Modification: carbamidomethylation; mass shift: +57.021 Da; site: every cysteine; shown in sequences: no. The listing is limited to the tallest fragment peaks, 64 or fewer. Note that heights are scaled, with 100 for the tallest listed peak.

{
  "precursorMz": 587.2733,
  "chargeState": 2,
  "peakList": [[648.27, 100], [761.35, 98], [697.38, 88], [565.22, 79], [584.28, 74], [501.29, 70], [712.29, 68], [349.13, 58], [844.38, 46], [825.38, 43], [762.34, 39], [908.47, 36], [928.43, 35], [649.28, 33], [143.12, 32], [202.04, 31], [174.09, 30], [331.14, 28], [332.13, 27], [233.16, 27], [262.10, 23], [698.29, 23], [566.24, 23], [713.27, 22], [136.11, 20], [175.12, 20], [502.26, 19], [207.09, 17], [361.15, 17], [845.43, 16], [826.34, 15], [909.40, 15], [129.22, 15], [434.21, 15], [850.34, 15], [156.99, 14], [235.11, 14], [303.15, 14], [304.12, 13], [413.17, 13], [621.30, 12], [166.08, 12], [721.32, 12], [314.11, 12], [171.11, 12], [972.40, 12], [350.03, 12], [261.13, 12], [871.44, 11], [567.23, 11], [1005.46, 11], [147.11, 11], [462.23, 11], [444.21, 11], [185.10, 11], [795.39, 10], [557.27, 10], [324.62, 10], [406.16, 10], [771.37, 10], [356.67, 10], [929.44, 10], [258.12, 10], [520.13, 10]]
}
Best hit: NSFLM(ox)GM(ox)VSR
Certainty: 0.99
Explained intensity: 42%
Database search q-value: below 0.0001
Order not fixed by the main ion series: N1-S2, G6-M7
Interpreted peaks: 175.12 is y1 | 262.10 is y2 | 361.15 is y3 | 565.22 is y5 | 712.29 is y6 | 356.67 is y6++ | 825.38 is y7 | 413.17 is y7++ | 972.40 is y8 | 202.04 is b2 | 349.13 is b3 | 462.23 is b4 | 156.99 is y1-H2O | 185.10 is b2-NH3 | 331.14 is b3-H2O | 444.21 is b4-H2O | 648.27 is b6-H2O | 174.09 is a2 | 434.21 is a4 | 350.03 is b3 isotope | 566.24 is y5 isotope | 649.28 is b6-H2O isotope | 713.27 is y6 isotope | 826.34 is y7 isotope

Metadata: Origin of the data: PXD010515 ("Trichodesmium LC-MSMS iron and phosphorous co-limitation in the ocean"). The sample was sourced from Trichodesmium erythraeum IMS101. Sample details: strain: IMS101. Digest: trypsin. Instrument used: Orbitrap Fusion. Fragment m/z values are accurate only to about 0.5.